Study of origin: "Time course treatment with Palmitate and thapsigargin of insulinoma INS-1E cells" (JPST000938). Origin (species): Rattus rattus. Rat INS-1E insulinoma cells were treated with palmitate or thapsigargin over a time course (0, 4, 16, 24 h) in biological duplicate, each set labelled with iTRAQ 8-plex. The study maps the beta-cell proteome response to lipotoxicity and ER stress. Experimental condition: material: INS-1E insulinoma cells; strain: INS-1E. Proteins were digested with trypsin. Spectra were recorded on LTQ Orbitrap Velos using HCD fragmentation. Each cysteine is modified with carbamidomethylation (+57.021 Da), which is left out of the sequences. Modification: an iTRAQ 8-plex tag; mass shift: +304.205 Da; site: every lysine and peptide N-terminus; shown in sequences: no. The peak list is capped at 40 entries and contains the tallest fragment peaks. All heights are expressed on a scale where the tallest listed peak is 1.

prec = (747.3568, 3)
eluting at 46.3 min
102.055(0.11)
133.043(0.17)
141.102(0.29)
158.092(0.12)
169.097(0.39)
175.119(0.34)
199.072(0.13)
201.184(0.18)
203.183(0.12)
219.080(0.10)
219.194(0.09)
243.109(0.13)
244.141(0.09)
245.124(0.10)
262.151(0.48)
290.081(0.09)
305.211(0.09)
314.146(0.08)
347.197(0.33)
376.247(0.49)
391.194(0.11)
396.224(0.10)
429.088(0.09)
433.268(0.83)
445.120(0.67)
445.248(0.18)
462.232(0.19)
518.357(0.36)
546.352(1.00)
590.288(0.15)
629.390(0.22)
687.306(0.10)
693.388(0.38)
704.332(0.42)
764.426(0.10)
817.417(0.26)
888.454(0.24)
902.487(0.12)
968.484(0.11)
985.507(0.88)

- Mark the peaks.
  102.055 [immonium E]; 133.043 [immonium C(cam)]; 141.102 [internal PA-CO]; 158.092 [y1-NH3]; 169.097 [internal PA]; 175.119 [y1]; 219.080 [internal M(ox)A]; 243.109 [internal NQ]; 244.141 [y2-H2O]; 245.124 [y2-NH3]; 262.151 [y2]; 290.081 [internal CE]; 305.211 [cleaved tag]; 314.146 [internal NQA]; 376.247 [b1]; 391.194 [y3]; 396.224 [internal PALN]; 433.268 [b2]; 462.232 [y4]; 518.357 [a3]; 546.352 [b3]; 590.288 [y5]; 629.390 [b4-CH4SO]; 687.306 [y6-NH3]; 693.388 [b4]; 704.332 [y6]; 764.426 [b5]; 817.417 [y7]; 888.454 [y8]; 902.487 [b7-CH4SO]; 968.484 [y9-NH3]; 985.507 [y9]

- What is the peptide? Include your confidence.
  AGIM(ox)ASDCEPALNQAESR - confident, 99%

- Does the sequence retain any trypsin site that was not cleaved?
  Count: 0.

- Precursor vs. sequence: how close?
  A theoretical m/z of 747.3578 puts the error at -1.3 ppm.

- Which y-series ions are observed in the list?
  y1, y2, y3, y4, y5, y6, y7, y8 and y9.

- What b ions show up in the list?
  b1, b2, b3, b4 and b5.